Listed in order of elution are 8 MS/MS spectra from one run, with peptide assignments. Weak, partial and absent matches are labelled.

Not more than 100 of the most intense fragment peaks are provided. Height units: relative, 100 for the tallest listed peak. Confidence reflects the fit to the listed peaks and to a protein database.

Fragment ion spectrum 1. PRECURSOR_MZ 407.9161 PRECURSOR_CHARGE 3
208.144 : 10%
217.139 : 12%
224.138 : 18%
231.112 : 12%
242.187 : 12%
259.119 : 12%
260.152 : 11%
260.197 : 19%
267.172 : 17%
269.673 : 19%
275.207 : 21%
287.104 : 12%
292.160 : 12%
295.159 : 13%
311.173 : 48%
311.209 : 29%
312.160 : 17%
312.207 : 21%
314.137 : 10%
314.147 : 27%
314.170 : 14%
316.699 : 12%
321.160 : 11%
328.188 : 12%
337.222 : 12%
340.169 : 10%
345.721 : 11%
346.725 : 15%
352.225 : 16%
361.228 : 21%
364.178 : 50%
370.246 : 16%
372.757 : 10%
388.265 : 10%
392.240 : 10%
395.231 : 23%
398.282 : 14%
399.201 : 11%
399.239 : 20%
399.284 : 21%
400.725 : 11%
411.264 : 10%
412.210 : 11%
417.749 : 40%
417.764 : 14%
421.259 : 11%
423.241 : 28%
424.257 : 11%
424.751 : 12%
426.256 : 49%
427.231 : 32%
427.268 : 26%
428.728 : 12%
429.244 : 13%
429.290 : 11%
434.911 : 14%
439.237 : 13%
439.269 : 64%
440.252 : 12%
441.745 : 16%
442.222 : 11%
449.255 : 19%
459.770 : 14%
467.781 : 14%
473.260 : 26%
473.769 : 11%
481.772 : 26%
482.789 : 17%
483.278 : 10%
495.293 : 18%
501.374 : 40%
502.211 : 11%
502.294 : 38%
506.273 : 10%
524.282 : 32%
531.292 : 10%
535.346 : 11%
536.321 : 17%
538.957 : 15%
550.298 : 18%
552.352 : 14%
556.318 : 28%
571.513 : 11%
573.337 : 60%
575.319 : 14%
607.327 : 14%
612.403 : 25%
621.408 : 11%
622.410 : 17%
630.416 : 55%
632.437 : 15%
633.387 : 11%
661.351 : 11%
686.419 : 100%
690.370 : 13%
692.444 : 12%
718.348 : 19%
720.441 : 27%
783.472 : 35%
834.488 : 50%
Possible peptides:
#1 QIS(-h2o)KPLANQIK 0.80
Interpreted peaks: b2-H2O = 224.138; y2-H2O = 242.187; b5-NH3^2+ = 260.152; y2 = 260.197; b3 = 311.173; int(IS(-h2o)K) = 311.209; int(ANQ) = 314.147; y3-H2O = 370.246; y7^2+ = 392.240; b8^2+ = 417.749; b4-H2O = 421.259; int(LANQ) = 427.231; b4 = 439.269; b9-NH3^2+ = 473.260; b9^2+ = 481.772; y4 = 502.294; int(PLANQ) = 524.282; b5 = 536.321; y5-NH3 = 556.318; y5 = 573.337; y6 = 686.419; a7 = 692.444; b7 = 720.441; y7 = 783.472; b8 = 834.488

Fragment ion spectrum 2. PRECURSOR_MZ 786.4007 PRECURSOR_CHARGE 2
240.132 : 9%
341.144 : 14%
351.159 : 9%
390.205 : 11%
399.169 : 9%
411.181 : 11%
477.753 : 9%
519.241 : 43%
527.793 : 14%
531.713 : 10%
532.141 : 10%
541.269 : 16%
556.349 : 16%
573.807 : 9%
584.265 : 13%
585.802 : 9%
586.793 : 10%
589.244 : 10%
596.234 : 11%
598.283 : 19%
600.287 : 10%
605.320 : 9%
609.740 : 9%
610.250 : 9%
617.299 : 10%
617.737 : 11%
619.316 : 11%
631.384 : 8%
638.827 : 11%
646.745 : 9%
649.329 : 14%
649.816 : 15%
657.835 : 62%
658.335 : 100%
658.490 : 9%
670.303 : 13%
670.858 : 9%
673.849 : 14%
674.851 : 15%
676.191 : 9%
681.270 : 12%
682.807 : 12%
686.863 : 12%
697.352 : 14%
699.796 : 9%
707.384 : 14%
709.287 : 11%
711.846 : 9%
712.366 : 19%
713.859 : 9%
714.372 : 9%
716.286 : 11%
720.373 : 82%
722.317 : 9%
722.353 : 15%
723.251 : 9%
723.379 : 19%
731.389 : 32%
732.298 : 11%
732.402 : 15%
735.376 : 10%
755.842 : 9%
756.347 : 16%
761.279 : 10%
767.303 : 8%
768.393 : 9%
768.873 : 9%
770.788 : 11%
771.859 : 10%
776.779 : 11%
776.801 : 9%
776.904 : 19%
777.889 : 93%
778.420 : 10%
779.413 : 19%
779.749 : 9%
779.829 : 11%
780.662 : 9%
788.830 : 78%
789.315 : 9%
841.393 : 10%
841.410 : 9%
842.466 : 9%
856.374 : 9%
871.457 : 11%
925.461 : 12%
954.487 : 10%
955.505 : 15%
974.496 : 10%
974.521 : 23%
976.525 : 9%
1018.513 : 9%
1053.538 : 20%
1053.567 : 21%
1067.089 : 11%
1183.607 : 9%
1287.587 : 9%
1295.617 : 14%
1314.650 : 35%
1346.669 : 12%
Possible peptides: unidentified

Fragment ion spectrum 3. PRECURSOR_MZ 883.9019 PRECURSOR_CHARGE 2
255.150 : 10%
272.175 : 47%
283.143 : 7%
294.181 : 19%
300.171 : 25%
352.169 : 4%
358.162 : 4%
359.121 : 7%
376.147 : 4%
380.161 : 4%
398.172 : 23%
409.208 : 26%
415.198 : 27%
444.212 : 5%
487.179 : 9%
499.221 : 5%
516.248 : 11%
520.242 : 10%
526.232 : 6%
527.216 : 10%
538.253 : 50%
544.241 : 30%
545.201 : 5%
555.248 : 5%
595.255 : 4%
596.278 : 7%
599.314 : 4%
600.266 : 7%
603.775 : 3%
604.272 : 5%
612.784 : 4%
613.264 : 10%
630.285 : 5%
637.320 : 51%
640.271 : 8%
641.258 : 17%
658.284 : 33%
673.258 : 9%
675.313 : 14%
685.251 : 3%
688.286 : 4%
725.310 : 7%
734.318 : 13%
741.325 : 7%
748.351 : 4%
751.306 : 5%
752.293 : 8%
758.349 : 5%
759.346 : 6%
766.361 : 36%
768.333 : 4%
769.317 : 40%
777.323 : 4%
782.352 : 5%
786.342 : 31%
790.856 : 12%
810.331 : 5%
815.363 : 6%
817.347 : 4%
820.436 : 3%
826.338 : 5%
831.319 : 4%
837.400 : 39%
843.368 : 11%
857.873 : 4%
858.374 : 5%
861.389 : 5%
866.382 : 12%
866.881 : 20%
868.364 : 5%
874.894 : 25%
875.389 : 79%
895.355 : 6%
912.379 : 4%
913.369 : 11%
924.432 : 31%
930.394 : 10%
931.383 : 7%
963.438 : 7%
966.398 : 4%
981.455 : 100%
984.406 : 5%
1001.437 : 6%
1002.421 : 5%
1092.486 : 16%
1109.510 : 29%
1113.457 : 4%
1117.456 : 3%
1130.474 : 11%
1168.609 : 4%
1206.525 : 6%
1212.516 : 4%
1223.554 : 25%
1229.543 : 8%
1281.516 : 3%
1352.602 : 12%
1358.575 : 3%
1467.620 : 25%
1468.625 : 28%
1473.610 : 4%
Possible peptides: unassigned

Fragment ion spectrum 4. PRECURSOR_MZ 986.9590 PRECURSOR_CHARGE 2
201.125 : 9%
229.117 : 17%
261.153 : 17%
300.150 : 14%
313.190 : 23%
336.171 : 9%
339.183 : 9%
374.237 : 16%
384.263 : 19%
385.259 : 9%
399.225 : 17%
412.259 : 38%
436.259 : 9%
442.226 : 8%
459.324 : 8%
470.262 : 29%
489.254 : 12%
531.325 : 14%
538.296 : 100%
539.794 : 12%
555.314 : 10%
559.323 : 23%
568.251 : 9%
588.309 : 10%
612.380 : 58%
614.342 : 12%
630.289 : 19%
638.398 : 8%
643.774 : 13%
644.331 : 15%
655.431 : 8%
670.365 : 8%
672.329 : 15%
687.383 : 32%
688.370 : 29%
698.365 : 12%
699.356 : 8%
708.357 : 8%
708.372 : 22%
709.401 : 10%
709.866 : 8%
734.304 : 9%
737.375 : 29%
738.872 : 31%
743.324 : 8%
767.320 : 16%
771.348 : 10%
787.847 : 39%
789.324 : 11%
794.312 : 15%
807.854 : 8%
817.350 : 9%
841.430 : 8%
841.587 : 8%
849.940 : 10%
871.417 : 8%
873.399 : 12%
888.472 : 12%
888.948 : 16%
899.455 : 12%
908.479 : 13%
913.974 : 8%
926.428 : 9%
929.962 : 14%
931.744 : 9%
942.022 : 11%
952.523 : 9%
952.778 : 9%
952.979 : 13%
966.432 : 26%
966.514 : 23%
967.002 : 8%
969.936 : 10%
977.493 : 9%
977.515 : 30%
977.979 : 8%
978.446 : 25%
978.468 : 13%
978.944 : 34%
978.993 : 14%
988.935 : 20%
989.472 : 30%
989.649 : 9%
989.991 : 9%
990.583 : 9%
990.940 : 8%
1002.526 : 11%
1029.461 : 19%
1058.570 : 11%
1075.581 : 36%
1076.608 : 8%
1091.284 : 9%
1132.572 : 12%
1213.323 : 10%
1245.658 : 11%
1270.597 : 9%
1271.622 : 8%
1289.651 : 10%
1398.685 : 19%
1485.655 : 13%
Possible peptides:
#1 DIAVAC(cam)GGTVFGDEANLNK with a sodium ion in place of a proton (+21.982 Da) (unlocalised) 0.90
Interpreted peaks: a2 = 201.125; b2 = 229.117; y2 = 261.153; b3 = 300.150; y3 = 374.237; b4 = 399.225; b5 = 470.262; y5 = 559.323; b6 = 630.289; y6-H2O = 670.365; y6 = 688.370; y14-H2O^2+ = 743.324; y15^2+ = 787.847; b10-H2O = 926.428; prec-NH3^2+ = 978.446; prec-NH3^2+ iso1 = 978.944; y9 = 1029.461; b15 = 1485.655

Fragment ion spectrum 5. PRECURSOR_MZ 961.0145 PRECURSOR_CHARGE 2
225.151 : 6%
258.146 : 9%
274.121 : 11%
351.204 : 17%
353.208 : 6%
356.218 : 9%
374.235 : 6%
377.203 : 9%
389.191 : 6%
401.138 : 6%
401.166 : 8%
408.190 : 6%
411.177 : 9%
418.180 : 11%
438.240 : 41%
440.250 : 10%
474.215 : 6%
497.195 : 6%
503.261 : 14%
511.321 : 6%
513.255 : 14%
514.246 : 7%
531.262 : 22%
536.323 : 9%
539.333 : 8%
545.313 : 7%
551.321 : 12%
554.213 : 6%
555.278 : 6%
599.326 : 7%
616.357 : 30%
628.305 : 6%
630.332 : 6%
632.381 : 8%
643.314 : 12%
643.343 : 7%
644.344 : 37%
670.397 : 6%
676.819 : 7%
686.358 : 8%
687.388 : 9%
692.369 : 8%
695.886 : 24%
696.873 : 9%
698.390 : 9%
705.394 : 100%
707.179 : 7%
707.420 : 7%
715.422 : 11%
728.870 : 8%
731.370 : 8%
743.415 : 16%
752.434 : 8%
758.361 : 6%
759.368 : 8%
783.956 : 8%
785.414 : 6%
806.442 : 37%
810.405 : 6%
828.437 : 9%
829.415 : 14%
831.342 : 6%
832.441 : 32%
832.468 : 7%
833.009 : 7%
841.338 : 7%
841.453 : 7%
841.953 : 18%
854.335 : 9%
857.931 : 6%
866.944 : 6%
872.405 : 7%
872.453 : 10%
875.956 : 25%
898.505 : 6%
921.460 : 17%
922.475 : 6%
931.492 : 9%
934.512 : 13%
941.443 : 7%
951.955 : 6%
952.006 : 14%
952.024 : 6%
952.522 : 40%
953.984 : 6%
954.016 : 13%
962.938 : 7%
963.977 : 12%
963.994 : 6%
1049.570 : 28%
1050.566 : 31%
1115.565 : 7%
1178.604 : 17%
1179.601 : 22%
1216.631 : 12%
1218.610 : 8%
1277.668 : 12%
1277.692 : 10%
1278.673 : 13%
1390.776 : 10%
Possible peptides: no reliable match

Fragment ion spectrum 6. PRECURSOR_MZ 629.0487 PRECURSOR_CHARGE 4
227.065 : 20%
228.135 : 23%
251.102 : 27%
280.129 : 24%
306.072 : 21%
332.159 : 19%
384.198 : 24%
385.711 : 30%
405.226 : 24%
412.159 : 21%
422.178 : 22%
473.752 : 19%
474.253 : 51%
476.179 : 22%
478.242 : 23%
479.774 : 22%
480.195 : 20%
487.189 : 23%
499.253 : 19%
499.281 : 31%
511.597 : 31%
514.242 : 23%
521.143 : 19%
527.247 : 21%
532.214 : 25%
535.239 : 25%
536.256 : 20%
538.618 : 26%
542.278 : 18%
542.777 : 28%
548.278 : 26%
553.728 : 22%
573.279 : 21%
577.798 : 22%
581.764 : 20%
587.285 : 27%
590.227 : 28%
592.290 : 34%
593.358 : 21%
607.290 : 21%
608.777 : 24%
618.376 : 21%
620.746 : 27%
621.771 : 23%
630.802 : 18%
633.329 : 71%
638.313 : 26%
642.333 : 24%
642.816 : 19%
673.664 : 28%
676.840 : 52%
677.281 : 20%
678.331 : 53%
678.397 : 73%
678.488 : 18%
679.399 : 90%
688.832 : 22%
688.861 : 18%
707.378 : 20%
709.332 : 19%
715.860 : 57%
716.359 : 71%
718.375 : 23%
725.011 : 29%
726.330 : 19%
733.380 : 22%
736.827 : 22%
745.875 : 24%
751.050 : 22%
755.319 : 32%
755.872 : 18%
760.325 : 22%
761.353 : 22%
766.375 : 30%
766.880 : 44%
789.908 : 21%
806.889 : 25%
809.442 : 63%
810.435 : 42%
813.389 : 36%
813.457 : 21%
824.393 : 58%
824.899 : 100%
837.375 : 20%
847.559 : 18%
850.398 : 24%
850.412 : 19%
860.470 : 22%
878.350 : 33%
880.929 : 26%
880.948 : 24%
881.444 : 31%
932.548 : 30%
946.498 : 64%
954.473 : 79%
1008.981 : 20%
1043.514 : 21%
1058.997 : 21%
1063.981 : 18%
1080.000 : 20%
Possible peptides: no reliable match

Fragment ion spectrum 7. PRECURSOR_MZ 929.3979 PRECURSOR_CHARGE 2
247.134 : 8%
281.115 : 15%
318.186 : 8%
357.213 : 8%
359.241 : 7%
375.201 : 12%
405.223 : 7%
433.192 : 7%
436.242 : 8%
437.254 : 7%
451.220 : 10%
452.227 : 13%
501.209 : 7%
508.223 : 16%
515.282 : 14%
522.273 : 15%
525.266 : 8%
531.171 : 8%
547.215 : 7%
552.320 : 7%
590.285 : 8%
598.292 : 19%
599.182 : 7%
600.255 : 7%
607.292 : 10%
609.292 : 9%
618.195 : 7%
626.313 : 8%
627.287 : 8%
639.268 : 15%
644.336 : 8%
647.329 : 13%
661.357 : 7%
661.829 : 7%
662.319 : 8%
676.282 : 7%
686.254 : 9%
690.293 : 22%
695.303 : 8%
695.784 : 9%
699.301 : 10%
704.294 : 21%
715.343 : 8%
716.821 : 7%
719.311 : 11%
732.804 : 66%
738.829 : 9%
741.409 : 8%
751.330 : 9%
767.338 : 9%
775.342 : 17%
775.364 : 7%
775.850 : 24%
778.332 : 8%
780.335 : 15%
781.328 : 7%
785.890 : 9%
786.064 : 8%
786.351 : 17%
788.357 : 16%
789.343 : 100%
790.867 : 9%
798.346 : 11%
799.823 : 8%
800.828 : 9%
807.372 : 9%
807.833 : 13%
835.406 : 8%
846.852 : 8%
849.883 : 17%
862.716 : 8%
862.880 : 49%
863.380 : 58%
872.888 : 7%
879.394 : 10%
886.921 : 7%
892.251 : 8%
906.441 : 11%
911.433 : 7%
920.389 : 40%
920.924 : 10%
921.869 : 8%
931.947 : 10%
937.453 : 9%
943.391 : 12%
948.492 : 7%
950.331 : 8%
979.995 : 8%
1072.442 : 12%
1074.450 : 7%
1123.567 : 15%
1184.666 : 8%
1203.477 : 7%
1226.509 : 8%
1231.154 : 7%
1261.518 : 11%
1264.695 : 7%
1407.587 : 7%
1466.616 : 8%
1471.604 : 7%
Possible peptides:
#1 KEEKES(-h2o)DDEMGFGLFD 0.25
#2 KEEKE(-h2o)SDDEMGFGLFD 0.25
#3 KEEKESD(-h2o)DEMGFGLFD 0.20
#4 KEEKESDD(-h2o)EMGFGLFD 0.20
Too few site-determining ions to place the modification firmly.
Interpreted peaks (first sequence): y2 = 281.115; int(GFGL) = 375.201; y4 = 451.220; b4 = 515.282; y5 = 598.292; b5-H2O = 626.313; b5-NH3 = 627.287; b5 = 644.336; b12-NH3^2+ = 695.784; b12^2+ = 704.294; b13^2+ = 732.804; b14-H2O^2+ = 780.335; y7 = 786.351; b14^2+ = 789.343; y14^2+ = 800.828; b15^2+ = 862.880; b15^2+ iso1 = 863.380; prec-H2O^2+ = 920.389; b8 = 943.391; b9 = 1072.442; b10 = 1203.477; b12 = 1407.587; y13 = 1471.604

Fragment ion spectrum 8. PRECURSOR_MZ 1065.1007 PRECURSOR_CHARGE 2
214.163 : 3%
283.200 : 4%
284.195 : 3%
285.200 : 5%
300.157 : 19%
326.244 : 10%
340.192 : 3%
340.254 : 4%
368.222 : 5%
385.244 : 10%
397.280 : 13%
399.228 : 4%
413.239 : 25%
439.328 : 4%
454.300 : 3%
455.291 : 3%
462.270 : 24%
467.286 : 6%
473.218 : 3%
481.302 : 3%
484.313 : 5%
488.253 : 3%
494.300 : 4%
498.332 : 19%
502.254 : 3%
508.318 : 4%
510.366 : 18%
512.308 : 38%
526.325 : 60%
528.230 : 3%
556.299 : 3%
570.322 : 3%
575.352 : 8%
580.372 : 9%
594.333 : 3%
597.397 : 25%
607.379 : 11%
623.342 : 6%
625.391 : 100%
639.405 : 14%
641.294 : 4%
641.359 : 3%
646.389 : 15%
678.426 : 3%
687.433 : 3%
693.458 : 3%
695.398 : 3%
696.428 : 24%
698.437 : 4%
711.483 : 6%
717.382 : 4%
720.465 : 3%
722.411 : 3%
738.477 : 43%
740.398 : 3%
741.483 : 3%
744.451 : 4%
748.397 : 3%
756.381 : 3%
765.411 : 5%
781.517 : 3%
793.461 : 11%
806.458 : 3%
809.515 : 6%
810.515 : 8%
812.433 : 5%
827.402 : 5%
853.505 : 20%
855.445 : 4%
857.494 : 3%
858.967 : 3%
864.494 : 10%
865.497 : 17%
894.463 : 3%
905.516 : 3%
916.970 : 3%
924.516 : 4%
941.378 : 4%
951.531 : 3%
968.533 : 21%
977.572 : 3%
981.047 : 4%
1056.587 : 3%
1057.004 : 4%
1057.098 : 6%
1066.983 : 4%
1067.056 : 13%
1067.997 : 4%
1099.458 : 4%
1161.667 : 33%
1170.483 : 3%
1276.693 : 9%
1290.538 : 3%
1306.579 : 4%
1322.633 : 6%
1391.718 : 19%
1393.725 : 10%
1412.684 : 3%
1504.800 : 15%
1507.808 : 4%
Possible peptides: no peptide assigned

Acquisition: Source organism: Adineta vaga. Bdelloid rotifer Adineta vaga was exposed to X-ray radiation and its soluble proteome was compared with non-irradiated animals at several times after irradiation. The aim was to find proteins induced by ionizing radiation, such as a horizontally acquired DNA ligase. Protein cleavage by trypsin. Tandem mass spectra were obtained on timsTOF Pro.